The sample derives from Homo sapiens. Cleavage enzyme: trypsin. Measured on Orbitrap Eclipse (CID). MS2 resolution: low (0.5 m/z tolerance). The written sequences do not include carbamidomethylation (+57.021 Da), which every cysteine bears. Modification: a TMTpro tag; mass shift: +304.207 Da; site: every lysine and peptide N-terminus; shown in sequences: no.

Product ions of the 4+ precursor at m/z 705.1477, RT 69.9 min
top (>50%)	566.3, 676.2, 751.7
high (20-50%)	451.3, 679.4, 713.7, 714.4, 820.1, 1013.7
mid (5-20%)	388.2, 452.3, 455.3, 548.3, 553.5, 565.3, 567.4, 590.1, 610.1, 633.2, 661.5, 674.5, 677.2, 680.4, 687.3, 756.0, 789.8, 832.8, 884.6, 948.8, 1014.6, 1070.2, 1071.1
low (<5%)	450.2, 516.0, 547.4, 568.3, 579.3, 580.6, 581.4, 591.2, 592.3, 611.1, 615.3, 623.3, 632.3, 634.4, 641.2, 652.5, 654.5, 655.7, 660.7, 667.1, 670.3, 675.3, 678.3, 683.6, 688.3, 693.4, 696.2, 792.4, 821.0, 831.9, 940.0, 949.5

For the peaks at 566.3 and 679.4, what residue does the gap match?
The peaks are 113.1 apart, matching leucine or isoleucine (L/I) with residue mass 113.1.

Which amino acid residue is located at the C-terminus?
Lysine, written K.

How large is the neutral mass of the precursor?
The value is 2816.562 Da, the product of (m/z − 1.00728) and 4.

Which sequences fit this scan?
DGKPVIEYQEEELLDK
Assignment confidence: 99%
Also possible: none

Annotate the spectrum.
451.3 (y(1)); 566.3 (y(2)); 679.4 (y(3)); 792.4 (y(4)); 654.5 (y(8)(2+)); 455.3 (b(3)(2+)); 610.1 (b(6)(2+)); 674.5 (b(7)(2+)); 756.0 (b(8)(2+)); 820.1 (b(9)(2+)); 884.6 (b(10)(2+)); 1013.7 (b(12)(2+)); 1070.2 (b(13)(2+)); 548.3 (y(2)-18); 452.3 (y(1) isotope); 567.4 (y(2) isotope); 680.4 (y(3) isotope)

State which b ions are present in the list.
b3, b6, b7, b8, b9, b10, b12 and b13.

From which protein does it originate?
Vacuolar fusion protein CCZ1 homolog (CCZ1, P86791), residues 117 to 132.

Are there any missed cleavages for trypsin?
The peptide contains none.

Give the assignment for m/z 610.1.
The m/z 610.1 peak is b(6)(2+), meaning the first 6 residues (DGKPVI), charge 2+.